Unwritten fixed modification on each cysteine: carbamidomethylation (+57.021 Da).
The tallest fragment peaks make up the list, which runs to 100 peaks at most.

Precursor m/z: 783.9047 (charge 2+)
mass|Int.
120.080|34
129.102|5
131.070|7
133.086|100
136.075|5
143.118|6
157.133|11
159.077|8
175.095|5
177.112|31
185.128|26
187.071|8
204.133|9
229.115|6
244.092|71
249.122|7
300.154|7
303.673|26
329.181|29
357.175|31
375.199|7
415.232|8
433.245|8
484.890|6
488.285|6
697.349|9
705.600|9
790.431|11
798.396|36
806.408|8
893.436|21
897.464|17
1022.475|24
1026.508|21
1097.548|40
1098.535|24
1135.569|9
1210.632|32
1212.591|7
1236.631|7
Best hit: DAGILAEVTGTTSFGK
Conf.: 0.99
PTMs: none | Precursor mass error: +0.7 ppm | Cleavages seen: 9 of 15 | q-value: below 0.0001 | Stretches of unproven order: D1-A2, G10-F14, G15-K16
Peak assignments: 204.13 is y2; 697.35 is y7; 798.40 is y8; 897.46 is y9; 1026.51 is y10; 1097.55 is y11; 1210.63 is y12; 187.07 is b2; 244.09 is b3; 357.18 is b4; 129.10 is y1-H2O; 159.08 is a2; 329.18 is a4; 229.12 is internal EV; 300.15 is internal AEV; 120.08 is imm. F
Probable co-eluting peptide: AIFTLESGFNIGNGK, charge 2, m/z 784.41; its peaks: 185.13 is b2; 375.20 is y4; 433.25 is b4; 488.29 is y5; 806.41 is y8; 1135.57 is y11

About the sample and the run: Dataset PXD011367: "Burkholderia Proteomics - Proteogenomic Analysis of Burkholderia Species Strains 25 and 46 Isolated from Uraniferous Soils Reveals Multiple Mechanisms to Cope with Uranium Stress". The sample was sourced from Burkholderia sp. H5.7(2011). Sample details: strain: SRS-46; genome: SAMN08567954; material: cells; treatment: uranyl nitrate; dose: 1000 µM uranium; time: 1 day; medium: 4 M medium with 0.04% yeast extract. enzyme=trypsin. The spectra were recorded on Q Exactive.